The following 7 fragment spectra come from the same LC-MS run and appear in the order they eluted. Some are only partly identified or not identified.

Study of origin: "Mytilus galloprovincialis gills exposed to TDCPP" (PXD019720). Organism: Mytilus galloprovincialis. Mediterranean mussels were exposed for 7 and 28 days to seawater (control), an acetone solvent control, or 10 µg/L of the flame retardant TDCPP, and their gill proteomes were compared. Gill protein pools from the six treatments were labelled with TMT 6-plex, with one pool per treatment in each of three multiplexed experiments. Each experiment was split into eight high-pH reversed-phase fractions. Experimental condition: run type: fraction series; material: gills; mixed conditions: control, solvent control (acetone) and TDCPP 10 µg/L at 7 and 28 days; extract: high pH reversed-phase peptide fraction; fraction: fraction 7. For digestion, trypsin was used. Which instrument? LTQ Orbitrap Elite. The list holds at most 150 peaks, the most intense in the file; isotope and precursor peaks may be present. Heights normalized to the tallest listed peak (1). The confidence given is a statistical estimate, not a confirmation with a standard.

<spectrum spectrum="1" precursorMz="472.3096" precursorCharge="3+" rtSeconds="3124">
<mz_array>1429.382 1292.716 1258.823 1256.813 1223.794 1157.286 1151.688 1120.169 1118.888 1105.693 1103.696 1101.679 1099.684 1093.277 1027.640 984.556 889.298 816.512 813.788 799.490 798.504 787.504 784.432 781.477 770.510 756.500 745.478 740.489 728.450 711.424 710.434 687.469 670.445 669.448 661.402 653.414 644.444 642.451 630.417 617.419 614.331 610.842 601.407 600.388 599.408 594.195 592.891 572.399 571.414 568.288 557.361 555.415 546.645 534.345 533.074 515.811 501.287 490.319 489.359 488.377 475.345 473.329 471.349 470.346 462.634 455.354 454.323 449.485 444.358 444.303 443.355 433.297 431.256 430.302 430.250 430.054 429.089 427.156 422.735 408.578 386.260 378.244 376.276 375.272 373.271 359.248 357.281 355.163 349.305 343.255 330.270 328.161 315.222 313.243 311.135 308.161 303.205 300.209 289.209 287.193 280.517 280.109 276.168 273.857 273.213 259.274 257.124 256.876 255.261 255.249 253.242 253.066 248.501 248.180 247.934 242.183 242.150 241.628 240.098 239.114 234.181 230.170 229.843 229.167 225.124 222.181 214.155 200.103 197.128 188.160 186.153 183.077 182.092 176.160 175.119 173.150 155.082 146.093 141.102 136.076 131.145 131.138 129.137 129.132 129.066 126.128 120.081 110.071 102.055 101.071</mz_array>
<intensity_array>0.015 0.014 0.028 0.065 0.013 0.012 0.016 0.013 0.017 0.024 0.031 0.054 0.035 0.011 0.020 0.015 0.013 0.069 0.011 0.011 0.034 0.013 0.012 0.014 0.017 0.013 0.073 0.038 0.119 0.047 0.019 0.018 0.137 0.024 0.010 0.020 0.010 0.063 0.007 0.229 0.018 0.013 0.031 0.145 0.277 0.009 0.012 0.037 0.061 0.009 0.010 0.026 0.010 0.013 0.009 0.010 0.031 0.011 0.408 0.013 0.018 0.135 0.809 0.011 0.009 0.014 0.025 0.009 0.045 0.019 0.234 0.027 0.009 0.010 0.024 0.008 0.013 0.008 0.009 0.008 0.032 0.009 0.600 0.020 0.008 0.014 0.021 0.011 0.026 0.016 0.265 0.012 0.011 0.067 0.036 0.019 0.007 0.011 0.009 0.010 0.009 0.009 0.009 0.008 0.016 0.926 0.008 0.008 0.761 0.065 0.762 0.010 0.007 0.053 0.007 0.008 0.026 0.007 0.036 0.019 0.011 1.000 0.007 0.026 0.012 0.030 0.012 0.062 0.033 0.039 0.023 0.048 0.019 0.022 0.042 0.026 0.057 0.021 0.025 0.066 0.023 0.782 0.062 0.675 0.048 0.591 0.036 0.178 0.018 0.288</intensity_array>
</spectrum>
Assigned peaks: y_1 (376.28) | y_2 (489.36) | y_3 (617.42) | y_4 (745.48) | y_5 (816.51) | b_3 (599.41) | b_3++ (300.21) | b_4 (670.45) | b_5 (798.50) | y_1-NH3 (359.25) | y_2-H2O (471.35) | y_3-NH3 (600.39) | y_4-NH3 (728.45) | y_5-NH3 (799.49) | b_2-NH3 (454.32) | b_4-NH3 (653.41) | b_5-NH3 (781.48) | a_1 (330.27) | a_2 (443.36) | a_3 (571.41) | a_4 (642.45) | a_5 (770.51) | int. QAQ (328.16) | imm Q (101.07) | whole tag (230.17) | tag reporter (126.13) | tag reporter (129.13) | tag reporter (129.14) | tag reporter (131.14) | tag reporter (131.15) | a_2 isotope (444.36)
Putative peptide: [+229.1629]-KLQAQQLK[+229.1629]
Match confidence: 0.75
Other candidates: K[+229.1629]LQAQQLK[+229.1629] - 0.05; K[+229.1629]LQAQQIK[+229.1629] - 0.05

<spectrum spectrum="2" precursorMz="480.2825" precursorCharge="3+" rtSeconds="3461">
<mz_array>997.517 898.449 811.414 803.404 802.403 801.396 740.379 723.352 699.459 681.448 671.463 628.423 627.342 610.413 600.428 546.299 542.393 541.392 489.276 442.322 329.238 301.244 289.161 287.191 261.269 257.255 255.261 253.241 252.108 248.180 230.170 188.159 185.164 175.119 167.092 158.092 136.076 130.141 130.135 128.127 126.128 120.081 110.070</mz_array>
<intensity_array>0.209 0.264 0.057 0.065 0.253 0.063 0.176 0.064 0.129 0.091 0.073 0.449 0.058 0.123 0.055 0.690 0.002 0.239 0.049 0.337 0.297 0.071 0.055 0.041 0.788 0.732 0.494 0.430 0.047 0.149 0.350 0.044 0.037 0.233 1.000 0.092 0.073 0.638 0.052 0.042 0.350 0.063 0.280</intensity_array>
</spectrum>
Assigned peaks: y_1 (175.12) | y_4 (489.28) | y_5 (546.30) | y_6 (740.38) | y_7 (811.41) | y_8 (898.45) | y_9 (997.52) | b_1 (329.24) | b_2 (442.32) | b_3 (541.39) | b_4 (628.42) | b_5 (699.46) | y_1-NH3 (158.09) | y_6-NH3 (723.35) | b_4-H2O (610.41) | b_5-H2O (681.45) | a_1 (301.24) | a_4 (600.43) | a_5 (671.46) | int. H[+57.0215]G (252.11) | imm H (110.07) | whole tag (230.17) | tag reporter (126.13) | tag reporter (128.13) | tag reporter (130.14) | tag reporter (130.14) | b_3 isotope (542.39)
Putative peptide: [+229.1629]-VIVSAH[+57.0215]GNSLR
Match confidence: 0.90
Other candidates: n/a
Elemental formula: C59[13C]4H108N19[15N]O18; Error: +0.1 ppm; Explained intensity: 56%; Protein's organism: Mytilus galloprovincialis

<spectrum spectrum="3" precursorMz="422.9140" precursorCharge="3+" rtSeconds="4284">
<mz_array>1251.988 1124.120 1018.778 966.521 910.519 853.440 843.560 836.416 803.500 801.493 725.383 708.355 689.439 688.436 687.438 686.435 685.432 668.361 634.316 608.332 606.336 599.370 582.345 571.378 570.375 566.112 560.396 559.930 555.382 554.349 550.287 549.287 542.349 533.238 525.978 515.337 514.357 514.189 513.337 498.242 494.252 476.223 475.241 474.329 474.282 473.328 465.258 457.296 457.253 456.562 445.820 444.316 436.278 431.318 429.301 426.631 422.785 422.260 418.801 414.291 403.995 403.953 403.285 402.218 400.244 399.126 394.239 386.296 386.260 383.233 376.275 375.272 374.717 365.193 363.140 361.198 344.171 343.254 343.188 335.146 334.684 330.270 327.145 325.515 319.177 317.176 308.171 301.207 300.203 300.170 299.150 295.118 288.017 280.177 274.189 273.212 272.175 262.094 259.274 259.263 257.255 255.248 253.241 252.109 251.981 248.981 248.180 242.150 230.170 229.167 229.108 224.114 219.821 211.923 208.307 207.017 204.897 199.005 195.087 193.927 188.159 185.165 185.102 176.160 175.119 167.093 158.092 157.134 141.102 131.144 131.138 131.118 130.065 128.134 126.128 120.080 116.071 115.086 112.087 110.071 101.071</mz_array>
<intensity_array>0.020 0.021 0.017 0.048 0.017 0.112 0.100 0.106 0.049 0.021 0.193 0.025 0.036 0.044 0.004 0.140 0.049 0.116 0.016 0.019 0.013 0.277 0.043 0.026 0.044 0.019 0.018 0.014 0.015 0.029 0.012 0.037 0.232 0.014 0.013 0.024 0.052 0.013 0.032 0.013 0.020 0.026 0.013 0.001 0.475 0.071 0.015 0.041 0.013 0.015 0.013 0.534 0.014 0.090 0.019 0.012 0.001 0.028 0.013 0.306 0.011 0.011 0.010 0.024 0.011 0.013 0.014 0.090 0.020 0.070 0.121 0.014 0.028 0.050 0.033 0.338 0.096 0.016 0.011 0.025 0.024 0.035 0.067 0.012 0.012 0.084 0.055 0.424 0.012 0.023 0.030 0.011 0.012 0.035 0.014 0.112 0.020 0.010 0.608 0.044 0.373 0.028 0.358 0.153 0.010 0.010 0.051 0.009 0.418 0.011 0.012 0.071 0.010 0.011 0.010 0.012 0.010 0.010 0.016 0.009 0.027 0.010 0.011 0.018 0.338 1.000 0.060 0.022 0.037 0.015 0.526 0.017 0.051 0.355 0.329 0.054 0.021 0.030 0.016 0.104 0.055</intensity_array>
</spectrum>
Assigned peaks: y_1 (175.12) | y_2 (361.20) | y_3 (474.28) | y_4 (668.36) | y_4++ (334.68) | y_5 (725.38) | y_6 (853.44) | y_7 (966.52) | b_1 (301.21) | b_2 (414.29) | b_3 (542.35) | b_4 (599.37) | y_1-NH3 (158.09) | y_2-H2O (343.19) | y_2-NH3 (344.17) | y_3-NH3 (457.25) | y_5-NH3 (708.36) | y_6-NH3 (836.42) | b_4-NH3 (582.35) | a_1 (273.21) | a_2 (386.30) | a_3 (514.36) | a_4 (571.38) | int. GH[+57.0215]I (365.19) | int. H[+57.0215]IW (494.25) | imm Q (101.07) | imm H (110.07) | imm R-NH3 (112.09) | whole tag (230.17) | tag reporter (126.13) | tag reporter (128.13) | tag reporter (131.14) | tag reporter (131.14)
Putative peptide: [+229.1629]-ALQGH[+57.0215]IWR
Match confidence: 0.90
Other candidates: n/a
Elemental formula: C55[13C]4H92N17[15N]O13; Error: +0.5 ppm; Explained intensity: 48%; Protein's organism: Mytilus galloprovincialis

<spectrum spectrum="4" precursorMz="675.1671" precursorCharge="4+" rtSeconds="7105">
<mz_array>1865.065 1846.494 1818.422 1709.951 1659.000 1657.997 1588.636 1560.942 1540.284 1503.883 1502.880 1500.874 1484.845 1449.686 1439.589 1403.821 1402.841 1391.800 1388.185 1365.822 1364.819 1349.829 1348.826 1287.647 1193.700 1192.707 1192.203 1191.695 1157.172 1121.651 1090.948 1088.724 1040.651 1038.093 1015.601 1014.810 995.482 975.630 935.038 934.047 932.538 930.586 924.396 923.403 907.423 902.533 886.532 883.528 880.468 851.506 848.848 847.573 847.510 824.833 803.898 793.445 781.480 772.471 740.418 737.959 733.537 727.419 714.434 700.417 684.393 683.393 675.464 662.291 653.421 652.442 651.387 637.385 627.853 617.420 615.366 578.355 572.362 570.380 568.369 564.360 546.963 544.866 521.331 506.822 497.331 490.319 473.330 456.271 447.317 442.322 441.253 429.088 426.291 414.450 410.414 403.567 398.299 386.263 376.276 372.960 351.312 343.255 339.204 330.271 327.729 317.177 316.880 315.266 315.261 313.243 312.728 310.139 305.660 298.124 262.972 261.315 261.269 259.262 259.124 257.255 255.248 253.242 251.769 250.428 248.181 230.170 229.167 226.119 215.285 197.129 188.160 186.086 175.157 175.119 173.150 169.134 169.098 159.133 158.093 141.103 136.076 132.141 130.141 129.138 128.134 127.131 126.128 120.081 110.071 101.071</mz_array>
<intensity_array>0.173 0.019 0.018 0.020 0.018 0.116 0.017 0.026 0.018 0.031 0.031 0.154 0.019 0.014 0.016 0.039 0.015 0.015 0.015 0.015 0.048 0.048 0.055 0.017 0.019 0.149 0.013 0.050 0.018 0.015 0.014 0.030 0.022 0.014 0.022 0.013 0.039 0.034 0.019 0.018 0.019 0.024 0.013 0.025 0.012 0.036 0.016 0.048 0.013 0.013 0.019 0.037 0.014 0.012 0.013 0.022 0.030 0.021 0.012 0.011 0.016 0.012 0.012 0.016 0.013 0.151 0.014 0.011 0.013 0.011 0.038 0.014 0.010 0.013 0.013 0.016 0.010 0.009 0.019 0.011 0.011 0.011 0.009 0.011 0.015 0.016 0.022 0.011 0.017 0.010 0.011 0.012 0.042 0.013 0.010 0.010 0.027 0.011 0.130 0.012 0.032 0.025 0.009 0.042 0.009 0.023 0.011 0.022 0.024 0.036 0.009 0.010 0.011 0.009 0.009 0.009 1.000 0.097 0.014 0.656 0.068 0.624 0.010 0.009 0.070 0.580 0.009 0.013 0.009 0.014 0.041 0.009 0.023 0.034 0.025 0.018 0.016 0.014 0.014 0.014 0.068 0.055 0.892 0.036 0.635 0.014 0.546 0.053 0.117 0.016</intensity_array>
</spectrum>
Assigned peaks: y_1 (376.28) | y_2 (733.54) | y_3 (847.57) | y_4 (975.63) | y_5 (1088.72) | y_5++ (544.87) | y_7 (1364.82) | y_9 (1560.94) | y_10 (1658.00) | b_2 (426.29) | b_3 (497.33) | b_4 (568.37) | b_5 (683.39) | b_6 (1040.65) | y_9-NH3++ (772.47) | a_2 (398.30) | imm Q (101.07) | imm F (120.08) | whole tag (230.17) | tag reporter (126.13) | tag reporter (127.13) | tag reporter (128.13) | tag reporter (129.14) | tag reporter (130.14) | b_5 isotope (684.39) | y_7 isotope (1365.82) | y_10 isotope (1659.00)
Putative peptide: [+229.1629]-PVAADK[+229.1629]PPVFELQNK[+229.1629]K[+229.1629]
Match confidence: 0.90
Other candidates: n/a
Elemental formula: C114[13C]16H213N25[15N]4O31; Error: -0.3 ppm; Explained intensity: 41%; Protein's organism: Mytilus galloprovincialis

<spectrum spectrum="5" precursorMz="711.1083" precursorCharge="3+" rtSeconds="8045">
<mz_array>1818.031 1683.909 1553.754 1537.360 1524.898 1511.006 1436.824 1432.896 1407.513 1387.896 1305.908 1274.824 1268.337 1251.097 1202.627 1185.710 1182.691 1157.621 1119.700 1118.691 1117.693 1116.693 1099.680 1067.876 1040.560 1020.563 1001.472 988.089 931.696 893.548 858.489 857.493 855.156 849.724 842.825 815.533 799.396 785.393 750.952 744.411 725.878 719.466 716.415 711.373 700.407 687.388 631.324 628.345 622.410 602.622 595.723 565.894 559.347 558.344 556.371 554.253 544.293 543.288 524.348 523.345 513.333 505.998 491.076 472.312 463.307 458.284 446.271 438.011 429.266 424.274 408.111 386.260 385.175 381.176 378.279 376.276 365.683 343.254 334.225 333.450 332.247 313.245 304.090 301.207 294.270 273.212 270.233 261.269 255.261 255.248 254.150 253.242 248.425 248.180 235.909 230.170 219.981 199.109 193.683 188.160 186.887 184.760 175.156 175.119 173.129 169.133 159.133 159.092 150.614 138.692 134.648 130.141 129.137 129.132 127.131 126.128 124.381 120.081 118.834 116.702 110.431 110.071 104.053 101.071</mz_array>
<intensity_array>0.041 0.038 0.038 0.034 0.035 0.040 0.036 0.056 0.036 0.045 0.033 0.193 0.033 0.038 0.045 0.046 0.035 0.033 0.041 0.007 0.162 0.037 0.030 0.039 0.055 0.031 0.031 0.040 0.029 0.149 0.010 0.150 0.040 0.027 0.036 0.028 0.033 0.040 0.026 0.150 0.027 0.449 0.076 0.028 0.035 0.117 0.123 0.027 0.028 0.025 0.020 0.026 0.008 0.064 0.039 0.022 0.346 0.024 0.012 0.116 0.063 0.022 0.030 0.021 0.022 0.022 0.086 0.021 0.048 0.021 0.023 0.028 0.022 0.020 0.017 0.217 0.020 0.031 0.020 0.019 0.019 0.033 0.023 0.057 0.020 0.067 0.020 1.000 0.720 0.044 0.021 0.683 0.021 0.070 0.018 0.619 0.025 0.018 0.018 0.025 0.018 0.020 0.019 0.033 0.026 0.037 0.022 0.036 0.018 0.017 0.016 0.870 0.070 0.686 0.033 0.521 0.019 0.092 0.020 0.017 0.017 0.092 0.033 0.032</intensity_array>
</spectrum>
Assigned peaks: y_1 (376.28) | y_2 (523.35) | y_3 (622.41) | y_4 (719.47) | y_7 (1274.82) | b_1 (301.21) | b_2 (429.27) | b_3 (544.29) | b_4 (631.32) | b_5 (744.41) | b_6 (857.49) | a_1 (273.21) | a_5 (716.42) | imm Q (101.07) | imm F (120.08) | whole tag (230.17) | tag reporter (126.13) | tag reporter (127.13) | tag reporter (129.13) | tag reporter (129.14) | tag reporter (130.14) | y_2 isotope (524.35) | b_6 isotope (858.49)
Putative peptide: [+229.1629]-AQN[+0.9840]SILPTK[+229.1629]PVFK[+229.1629]
Match confidence: 0.99
Other candidates: n/a
Elemental formula: C91[13C]12H170N19[15N]3O25; Error: +0.4 ppm; Explained intensity: 46%; Protein's organism: Mytilus galloprovincialis

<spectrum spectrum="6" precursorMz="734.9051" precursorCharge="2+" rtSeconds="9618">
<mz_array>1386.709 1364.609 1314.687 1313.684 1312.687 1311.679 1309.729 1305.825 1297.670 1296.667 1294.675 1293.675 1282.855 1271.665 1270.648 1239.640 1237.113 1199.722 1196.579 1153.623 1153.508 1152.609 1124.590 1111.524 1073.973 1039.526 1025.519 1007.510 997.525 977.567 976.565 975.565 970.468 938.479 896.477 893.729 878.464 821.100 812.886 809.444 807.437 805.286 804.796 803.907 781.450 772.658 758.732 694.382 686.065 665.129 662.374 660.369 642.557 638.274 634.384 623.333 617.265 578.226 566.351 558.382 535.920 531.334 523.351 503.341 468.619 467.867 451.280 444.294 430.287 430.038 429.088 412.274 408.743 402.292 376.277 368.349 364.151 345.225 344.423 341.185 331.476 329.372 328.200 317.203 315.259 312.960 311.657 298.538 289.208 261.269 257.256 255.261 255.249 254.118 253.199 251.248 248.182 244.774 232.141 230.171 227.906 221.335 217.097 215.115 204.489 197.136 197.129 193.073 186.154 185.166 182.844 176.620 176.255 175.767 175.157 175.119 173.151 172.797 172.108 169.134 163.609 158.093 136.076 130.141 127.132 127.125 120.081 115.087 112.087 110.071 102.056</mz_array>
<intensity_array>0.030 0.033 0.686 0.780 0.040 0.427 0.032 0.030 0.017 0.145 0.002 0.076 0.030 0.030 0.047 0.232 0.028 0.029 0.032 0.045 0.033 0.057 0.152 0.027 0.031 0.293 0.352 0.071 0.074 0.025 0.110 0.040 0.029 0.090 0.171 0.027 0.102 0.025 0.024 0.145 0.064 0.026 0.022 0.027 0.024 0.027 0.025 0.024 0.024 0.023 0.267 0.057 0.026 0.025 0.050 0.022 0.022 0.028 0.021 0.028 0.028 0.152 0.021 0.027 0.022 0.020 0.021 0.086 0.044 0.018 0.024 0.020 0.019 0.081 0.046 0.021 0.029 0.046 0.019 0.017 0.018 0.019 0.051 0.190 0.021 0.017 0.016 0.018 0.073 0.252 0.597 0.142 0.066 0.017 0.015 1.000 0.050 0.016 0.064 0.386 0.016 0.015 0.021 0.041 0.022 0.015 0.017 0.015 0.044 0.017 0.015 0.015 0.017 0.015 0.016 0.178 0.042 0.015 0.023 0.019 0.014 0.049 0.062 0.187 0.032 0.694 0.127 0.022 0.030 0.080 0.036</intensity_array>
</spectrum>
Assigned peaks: y_1 (175.12) | y_2 (232.14) | y_3 (345.23) | y_4 (444.29) | y_6 (660.37) | y_7 (807.44) | y_8 (938.48) | y_9 (1039.53) | y_10 (1152.61) | b_1 (317.20) | b_2 (430.29) | b_3 (531.33) | b_4 (662.37) | b_5 (809.44) | b_6 (896.48) | b_7 (1025.52) | b_8 (1124.59) | y_1-NH3 (158.09) | y_2-NH3 (215.12) | y_3-NH3 (328.20) | b_2-H2O (412.27) | b_6-H2O (878.46) | b_7-H2O (1007.51) | a_1 (289.21) | a_2 (402.29) | a_3 (503.34) | a_4 (634.38) | a_5 (781.45) | a_7 (997.53) | int. FSE (364.15) | imm E (102.06) | imm R-NH3 (112.09) | imm F (120.08) | whole tag (230.17) | tag reporter (127.13) | tag reporter (127.13) | tag reporter (130.14) | y_10 isotope (1153.62)
Putative peptide: [+229.1629]-SITMFSEVIGR
Match confidence: 0.75
Other candidates: n/a

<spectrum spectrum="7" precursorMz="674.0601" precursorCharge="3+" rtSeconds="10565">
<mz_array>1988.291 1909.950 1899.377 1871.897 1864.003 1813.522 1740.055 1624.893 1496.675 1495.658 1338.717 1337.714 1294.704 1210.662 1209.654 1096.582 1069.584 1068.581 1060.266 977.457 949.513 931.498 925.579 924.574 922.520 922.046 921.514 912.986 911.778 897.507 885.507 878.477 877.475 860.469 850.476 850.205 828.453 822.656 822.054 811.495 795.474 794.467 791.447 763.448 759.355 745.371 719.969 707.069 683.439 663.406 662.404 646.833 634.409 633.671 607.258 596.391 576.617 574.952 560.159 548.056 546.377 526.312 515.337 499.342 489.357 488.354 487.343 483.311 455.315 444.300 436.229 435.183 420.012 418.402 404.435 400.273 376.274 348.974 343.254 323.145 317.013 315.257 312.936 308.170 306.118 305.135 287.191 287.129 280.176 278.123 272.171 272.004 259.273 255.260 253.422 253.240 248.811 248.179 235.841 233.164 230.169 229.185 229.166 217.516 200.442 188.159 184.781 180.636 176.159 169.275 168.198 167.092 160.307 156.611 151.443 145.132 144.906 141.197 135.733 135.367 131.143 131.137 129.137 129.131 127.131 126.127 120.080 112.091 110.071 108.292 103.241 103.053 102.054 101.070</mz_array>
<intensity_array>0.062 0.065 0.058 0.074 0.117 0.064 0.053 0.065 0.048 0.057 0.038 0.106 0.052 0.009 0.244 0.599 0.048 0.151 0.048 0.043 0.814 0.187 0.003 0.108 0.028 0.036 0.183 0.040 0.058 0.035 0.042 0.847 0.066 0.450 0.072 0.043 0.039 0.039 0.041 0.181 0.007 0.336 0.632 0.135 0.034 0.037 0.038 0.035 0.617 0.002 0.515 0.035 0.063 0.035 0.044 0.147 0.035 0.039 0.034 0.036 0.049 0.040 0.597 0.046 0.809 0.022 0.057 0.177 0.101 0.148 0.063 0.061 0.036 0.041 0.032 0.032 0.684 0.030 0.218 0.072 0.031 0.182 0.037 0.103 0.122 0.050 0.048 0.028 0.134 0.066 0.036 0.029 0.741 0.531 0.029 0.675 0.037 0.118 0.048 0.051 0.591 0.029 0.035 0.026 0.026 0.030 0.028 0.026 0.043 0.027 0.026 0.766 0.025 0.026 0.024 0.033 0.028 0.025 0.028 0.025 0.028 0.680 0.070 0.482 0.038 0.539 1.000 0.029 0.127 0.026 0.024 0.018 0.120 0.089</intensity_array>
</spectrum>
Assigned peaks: y_1 (376.27) | y_2 (489.36) | y_3 (683.44) | y_4 (811.50) | y_5 (924.57) | b_1 (343.25) | b_2 (444.30) | b_3 (515.34) | b_4 (662.40) | b_5 (791.45) | b_6 (878.48) | b_7 (949.51) | b_8 (1096.58) | b_10 (1337.71) | y_4-NH3 (794.47) | b_6-H2O (860.47) | b_7-H2O (931.50) | a_1 (315.26) | a_3 (487.34) | a_4 (634.41) | a_5 (763.45) | a_7 (921.51) | a_8 (1068.58) | int. H[+57.0215]I-CO (280.18) | int. H[+57.0215]I (308.17) | int. QH[+57.0215] (323.15) | int. AFES (435.18) | int. LQH[+57.0215] (436.23) | imm Q (101.07) | imm E (102.05) | imm H (110.07) | imm F (120.08) | whole tag (230.17) | tag reporter (126.13) | tag reporter (127.13) | tag reporter (129.13) | tag reporter (129.14) | tag reporter (131.14) | tag reporter (131.14) | b_4 isotope (663.41) | y_4-NH3 isotope (795.47) | a_7 isotope (922.52) | y_5 isotope (925.58) | a_8 isotope (1069.58) | b_10 isotope (1338.72)
Putative peptide: [+229.1629]-ITAFESAFLQH[+57.0215]IK[+229.1629]
Match confidence: 0.75
Other candidates: n/a